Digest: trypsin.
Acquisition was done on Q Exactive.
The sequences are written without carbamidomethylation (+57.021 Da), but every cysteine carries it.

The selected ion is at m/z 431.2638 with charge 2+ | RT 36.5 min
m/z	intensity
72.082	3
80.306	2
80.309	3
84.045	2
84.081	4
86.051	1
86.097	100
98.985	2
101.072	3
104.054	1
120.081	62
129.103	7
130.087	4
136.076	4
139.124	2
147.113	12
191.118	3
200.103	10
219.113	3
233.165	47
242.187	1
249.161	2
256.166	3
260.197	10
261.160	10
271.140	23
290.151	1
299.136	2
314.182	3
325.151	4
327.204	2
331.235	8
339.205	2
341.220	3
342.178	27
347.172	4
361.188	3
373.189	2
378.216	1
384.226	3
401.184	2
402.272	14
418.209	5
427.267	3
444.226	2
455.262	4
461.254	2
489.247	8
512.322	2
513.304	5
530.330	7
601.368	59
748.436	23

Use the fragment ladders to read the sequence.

Precursor m/z 431.2638 at 2+ works out to 860.513 Da neutral mass.

The y series is read from the C-terminus and starts from water plus a proton (19.018):
y1 147.113: +128.095 = K
y2 260.197: +113.084 = L/I
y3 331.235: +71.038 = A
y4 402.272: +71.037 = A
y5 530.330: +128.058 = Q
y6 601.368: +71.038 = A
y7 748.436: +147.068 = F
From the last y ion up to MH+: 113.08 = L/I

Assigned peptide LFAQAAIK, theoretical mass 860.512 Da. Telling L from I takes more than these masses.

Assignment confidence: 99%
Marked peaks:
Imm-Q-NH3	84.045
Imm-K-NH3	84.081
Imm-L/I	86.097
Imm-Q	101.072
Imm-F	120.081
y1-H2O	129.103
y1-NH3	130.087
y1	147.113
internal-FA-CO	191.118
internal-AQ	200.103
internal-FA	219.113
a2	233.165
y2-H2O	242.187
internal-AAI	256.166
y2	260.197
b2	261.160
internal-AQA	271.140
y3	331.235
internal-AQAA	342.178
internal-FAQ	347.172
internal-QAAI	384.226
y4	402.272
internal-FAQA	418.209
y5-NH3	513.304
y5	530.330
y6	601.368
y7	748.436